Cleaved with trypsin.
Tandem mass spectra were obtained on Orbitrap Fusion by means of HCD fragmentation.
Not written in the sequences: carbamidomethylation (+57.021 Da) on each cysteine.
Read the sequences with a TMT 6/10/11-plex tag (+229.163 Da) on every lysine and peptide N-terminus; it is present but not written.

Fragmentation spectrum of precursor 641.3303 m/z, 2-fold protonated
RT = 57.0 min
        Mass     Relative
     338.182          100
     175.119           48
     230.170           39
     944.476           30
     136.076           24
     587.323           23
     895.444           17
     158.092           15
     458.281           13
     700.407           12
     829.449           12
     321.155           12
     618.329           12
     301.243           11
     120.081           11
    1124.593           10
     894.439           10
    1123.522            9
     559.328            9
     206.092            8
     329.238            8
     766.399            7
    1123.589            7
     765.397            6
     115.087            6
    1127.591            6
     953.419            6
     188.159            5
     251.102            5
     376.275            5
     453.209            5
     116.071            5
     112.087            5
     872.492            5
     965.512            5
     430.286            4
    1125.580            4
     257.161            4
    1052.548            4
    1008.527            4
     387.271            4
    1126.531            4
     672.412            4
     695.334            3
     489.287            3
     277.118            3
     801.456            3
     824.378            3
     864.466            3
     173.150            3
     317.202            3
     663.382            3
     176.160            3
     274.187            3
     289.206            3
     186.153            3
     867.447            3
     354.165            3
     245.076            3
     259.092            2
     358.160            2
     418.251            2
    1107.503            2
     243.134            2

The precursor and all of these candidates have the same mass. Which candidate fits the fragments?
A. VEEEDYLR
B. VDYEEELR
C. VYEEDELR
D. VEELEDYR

The answer is D, VEELEDYR.

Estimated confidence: 99%
Fragment annotation: 175.12: y1; 338.18: y2; 453.21: y3; 695.33: y5; 824.38: y6; 953.42: y7; 329.24: b1; 458.28: b2; 587.32: b3; 700.41: b4; 829.45: b5; 944.48: b6; 158.09: y1-NH3; 321.16: y2-NH3; 301.24: a1; 430.29: a2; 559.33: a3; 672.41: a4; 801.46: a5; 243.13: int(EL); 245.08: int(ED); 259.09: int(EE); 358.16: int(LED); 112.09: imm R-NH3; 136.08: imm Y; 230.17: cleaved tag